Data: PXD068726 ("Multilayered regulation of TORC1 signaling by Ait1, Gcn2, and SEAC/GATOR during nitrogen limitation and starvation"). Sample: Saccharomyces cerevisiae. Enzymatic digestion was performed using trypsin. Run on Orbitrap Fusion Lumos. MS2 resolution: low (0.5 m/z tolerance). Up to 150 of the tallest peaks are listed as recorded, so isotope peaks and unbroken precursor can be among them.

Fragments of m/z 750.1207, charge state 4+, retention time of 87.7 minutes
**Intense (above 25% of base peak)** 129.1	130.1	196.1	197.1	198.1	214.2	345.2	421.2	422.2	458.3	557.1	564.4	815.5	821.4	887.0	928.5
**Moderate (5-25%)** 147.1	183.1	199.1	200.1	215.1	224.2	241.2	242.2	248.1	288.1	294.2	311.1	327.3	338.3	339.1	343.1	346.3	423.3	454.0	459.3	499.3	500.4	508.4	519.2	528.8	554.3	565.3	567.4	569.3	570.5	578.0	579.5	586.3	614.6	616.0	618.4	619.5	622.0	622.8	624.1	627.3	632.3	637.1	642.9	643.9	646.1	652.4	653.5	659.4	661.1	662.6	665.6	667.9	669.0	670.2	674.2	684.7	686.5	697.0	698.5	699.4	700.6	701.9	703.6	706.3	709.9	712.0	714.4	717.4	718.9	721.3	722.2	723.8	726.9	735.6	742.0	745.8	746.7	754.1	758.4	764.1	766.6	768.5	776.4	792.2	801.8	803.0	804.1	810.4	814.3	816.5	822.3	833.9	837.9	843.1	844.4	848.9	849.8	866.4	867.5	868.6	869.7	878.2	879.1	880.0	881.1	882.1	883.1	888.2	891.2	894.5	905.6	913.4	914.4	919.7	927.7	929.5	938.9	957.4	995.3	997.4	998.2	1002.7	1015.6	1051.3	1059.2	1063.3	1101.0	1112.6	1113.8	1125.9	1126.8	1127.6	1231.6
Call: QINT(ph)PLQEHVREDDDAKNDLQLPTK, 0.99
Mods: phosphorylation on T4
Monoisotopic mass: 2996.4241 Da
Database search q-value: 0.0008
Source protein: Protein BNI4 (BNI4, P53858)
Taxon: Saccharomyces cerevisiae
Observed mass: 2996.454 Da
Residues whose order the peaks leave open: Q1-I2, N3-D15, A16-K17
Identified fragments:
mz,ion
345.2,y3
129.1,y1-H2O
214.2,a2
928.5,y8
564.4,y10²⁺
887.0,b15-H3PO4²⁺
458.3,y4
929.5,y8 isotope
147.1,y1
242.2,b2
586.3,y5
248.1,y2
814.3,y7
699.4,y6
459.3,y4 isotope